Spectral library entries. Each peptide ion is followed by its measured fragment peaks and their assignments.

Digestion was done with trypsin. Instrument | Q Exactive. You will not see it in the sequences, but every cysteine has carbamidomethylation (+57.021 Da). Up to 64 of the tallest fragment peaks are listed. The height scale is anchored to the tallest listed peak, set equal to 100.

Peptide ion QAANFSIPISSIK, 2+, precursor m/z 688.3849
(101.07, 8) = a1;(102.06, 7);(120.08, 23) = imm. F;(129.10, 13) = y1-H2O;
(130.09, 14) = y1-NH3;(133.06, 4);(136.08, 8);(141.07, 7);
(147.11, 20) = y1;(154.10, 14);(155.08, 21);(172.11, 20) = a2;
(173.13, 4) = internal SI-CO;(182.09, 13) = b2-H2O;(183.08, 9) = b2-NH3;(183.15, 15) = internal IP-CO;
(186.09, 18) = internal AN;(187.14, 5);(197.13, 20);(200.10, 16) = b2;
(201.12, 6) = internal SI;(211.14, 14) = internal IP;(215.14, 30);(225.12, 9);
(226.12, 3);(229.12, 8);(234.12, 4) = internal NF-CO;(253.13, 6) = b3-H2O;
(254.11, 13) = b3-NH3;(260.20, 10) = y2;(262.12, 6) = internal NF;(271.14, 10) = b3;
(280.17, 7) = internal SIP-H2O;(298.18, 15) = internal SIP;(323.14, 11);(330.17, 5);
(331.14, 6);(340.16, 9);(347.23, 8) = y3;(349.19, 5);
(367.20, 10);(368.16, 11) = b4-NH3;(385.15, 7);(385.21, 10) = internal PISS;
(434.26, 30) = y4;(443.25, 6);(455.18, 5);(480.28, 9);
(498.29, 4) = internal PISSI;(515.22, 9) = b5-NH3;(567.22, 5);(583.26, 5);
(601.27, 7) = b6-H2O;(626.38, 5) = y6-H2O;(629.22, 4);(644.40, 100) = y6;
(679.38, 5) = prec-H2O^2+;(714.36, 11) = b7-H2O;(755.37, 5);(757.48, 10) = y7;
(844.52, 20) = y8;(991.58, 10) = y9;(1105.62, 9) = y10;(1176.65, 3)
Probability correct: 99%

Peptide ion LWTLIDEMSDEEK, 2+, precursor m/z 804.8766
(101.07, 4);(102.06, 8) = imm. E;(104.05, 4) = imm. M;(113.11, 7);
(120.08, 31);(129.10, 13) = y1-H2O;(130.06, 47);(130.09, 10) = y1-NH3;
(132.08, 18);(136.08, 10);(141.10, 100);(147.11, 17) = y1;
(159.08, 5);(159.09, 53) = imm. W;(169.13, 5);(173.13, 10);
(183.11, 4);(187.09, 29);(187.14, 19) = internal TL-CO;(197.13, 5) = internal TL-H2O;
(201.12, 4) = internal ID-CO;(215.14, 20) = internal TL;(229.12, 5) = internal ID;(233.16, 13);
(240.13, 5);(245.08, 20) = internal DE;(254.15, 5);(258.14, 11) = y2-H2O;
(259.09, 4) = internal EE;(262.14, 4);(266.15, 10);(270.12, 6);
(272.18, 49) = a2;(276.15, 10) = y2;(284.16, 4);(300.17, 42) = b2;
(332.11, 4) = internal SDE;(333.17, 8);(357.19, 4);(358.16, 10) = internal IDE;
(376.11, 4) = internal DEM;(383.21, 32) = b3-H2O;(387.19, 22) = y3-H2O;(401.22, 27) = b3;
(405.20, 8) = y3;(442.32, 4);(445.14, 5);(459.22, 10);
(463.15, 6) = internal DEMS;(496.29, 5) = b4-H2O;(520.22, 14) = y4;(578.17, 5);
(593.31, 4);(607.25, 31) = y5;(738.30, 17) = y6;(849.33, 5) = y7-H2O;
(867.33, 15) = y7;(982.36, 55) = y8;(1095.45, 36) = y9;(1208.52, 23) = y10;
(1309.58, 28) = y11;(1310.57, 12);(1390.63, 4);(1494.32, 4)
Probability correct: 99%

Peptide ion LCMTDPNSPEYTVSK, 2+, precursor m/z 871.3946
(129.10, 3) = y1-H2O;(131.12, 22);(133.04, 2) = imm. C(cam);(147.11, 1) = y1;
(157.13, 3);(199.90, 1);(212.10, 3) = internal PN;(216.08, 5);
(216.13, 1) = y2-H2O;(227.10, 3) = internal PE;(233.10, 2) = internal MT;(234.14, 8) = y2;
(246.13, 10) = a2;(257.10, 10);(264.08, 4) = internal CM-CO;(274.12, 43) = b2;
(281.13, 1) = internal PNS-H2O;(292.08, 5) = internal CM;(299.14, 5) = internal PNS;(314.15, 5);
(330.11, 3) = internal MTD-H2O;(333.21, 3) = y3;(348.12, 2) = internal MTD;(375.12, 3) = internal CMT-H2O;
(390.17, 5) = internal PEY;(393.13, 4) = internal CMT;(405.16, 4) = b3;(434.26, 9) = y4;
(446.73, 1) = y8-H2O^2+;(473.20, 5);(488.20, 3) = b4-H2O;(490.14, 3);
(491.21, 4) = internal PEYT;(506.21, 2) = b4;(508.15, 6) = internal CMTD;(525.23, 3) = internal PNSPE;
(560.24, 2);(572.27, 3);(590.28, 3) = internal PEYTV;(597.33, 12) = y5;
(603.23, 1) = b5-H2O;(621.24, 2) = b5;(659.30, 3);(670.29, 1);
(671.27, 1);(677.32, 1) = internal PEYTVS;(688.29, 4) = internal PNSPEY;(771.33, 4);
(789.34, 3);(823.42, 30) = y7;(853.38, 1);(888.41, 3);
(892.44, 4) = y8-H2O;(910.45, 15) = y8;(975.44, 1);(1024.50, 7) = y9;
(1072.22, 1);(1086.50, 1);(1103.53, 8);(1121.55, 100) = y10;
(1236.58, 14) = y11;(1337.62, 14) = y12;(1450.65, 1) = y13-H2O;(1468.66, 12) = y13
Probability correct: 99%